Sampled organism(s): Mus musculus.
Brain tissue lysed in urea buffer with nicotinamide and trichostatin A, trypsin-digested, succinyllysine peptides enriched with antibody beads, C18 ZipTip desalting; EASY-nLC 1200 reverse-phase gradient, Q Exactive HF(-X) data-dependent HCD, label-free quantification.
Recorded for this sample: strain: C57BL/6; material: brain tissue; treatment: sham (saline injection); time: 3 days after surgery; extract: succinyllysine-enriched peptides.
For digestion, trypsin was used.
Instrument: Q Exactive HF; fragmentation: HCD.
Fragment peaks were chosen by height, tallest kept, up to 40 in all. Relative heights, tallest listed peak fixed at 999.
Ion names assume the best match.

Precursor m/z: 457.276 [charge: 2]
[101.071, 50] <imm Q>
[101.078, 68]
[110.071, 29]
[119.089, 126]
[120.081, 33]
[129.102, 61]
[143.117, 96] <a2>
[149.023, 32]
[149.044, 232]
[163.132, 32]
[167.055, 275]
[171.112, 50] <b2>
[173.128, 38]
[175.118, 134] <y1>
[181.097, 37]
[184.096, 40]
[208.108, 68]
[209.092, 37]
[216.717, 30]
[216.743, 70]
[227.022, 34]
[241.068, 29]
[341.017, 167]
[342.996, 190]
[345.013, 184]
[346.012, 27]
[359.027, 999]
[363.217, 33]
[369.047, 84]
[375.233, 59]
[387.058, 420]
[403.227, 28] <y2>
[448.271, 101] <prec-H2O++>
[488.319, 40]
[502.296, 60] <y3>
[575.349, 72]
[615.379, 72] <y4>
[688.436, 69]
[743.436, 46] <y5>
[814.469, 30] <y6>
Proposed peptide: VAQLVK(succ)R
Match confidence: about even
Neutral mass: 912.537 Da